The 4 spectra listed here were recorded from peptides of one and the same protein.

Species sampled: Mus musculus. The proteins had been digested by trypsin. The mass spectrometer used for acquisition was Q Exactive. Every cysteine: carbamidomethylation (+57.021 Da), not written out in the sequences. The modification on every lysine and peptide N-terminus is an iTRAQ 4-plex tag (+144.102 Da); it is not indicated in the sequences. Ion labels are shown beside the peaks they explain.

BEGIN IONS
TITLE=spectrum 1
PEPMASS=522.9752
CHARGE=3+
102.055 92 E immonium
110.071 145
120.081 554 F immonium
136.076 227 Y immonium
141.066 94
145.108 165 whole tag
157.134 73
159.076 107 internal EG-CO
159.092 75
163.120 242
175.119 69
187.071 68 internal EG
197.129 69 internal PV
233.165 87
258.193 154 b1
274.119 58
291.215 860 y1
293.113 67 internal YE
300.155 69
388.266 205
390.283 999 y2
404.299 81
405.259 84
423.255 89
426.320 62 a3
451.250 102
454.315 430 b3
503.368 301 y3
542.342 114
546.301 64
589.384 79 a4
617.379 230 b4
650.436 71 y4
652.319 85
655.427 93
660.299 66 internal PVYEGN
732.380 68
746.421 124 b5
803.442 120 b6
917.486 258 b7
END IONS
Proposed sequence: LPVYEGNFIVK, probability 0.99

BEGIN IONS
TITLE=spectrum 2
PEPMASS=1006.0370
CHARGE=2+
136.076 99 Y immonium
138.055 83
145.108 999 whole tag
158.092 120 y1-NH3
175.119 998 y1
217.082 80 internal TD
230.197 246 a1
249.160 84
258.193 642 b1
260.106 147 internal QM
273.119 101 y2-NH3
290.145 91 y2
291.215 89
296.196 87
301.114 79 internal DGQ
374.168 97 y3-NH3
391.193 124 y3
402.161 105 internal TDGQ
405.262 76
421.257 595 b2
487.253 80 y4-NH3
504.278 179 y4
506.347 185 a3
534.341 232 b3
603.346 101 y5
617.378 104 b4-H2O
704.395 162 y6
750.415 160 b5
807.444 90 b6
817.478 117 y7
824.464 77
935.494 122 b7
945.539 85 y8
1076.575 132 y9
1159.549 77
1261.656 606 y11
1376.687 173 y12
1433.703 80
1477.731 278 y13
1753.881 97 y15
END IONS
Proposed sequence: IYITDGQMQLTVLTDR, probability 0.99

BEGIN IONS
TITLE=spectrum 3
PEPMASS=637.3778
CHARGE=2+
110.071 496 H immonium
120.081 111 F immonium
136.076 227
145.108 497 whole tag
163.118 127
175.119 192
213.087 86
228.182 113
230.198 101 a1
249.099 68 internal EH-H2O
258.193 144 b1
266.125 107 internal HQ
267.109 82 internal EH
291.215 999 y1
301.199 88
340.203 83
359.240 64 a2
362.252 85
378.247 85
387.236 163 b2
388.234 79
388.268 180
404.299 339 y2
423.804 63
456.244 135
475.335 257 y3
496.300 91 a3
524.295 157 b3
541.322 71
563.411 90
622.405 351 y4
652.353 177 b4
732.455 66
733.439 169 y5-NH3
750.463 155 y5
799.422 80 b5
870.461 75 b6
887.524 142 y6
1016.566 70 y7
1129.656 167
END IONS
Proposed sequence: LEHQFALK, probability 0.99

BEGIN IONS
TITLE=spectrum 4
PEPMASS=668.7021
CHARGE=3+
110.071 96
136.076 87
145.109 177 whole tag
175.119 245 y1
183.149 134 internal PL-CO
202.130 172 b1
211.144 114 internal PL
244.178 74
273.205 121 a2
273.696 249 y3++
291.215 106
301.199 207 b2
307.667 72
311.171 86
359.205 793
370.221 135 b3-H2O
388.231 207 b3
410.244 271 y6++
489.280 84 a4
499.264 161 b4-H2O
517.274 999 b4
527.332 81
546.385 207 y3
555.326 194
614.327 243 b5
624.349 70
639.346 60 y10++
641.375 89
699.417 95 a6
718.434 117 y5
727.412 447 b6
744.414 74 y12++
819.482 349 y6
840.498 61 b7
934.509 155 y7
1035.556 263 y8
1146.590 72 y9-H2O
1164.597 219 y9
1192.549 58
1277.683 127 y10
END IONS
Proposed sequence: GVSEPLLETDTGDKVR, probability 0.99

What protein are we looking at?
Lysosomal alpha-mannosidase (Man2b1, O09159).

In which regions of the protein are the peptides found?
LPVYEGNFIVK (528-538), IYITDGQMQLTVLTDR (783-798), GVSEPLLETDTGDKVR (825-840), LEHQFALK (918-925).

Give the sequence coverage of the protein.
covered=51; length=1013 residues; coverage=5%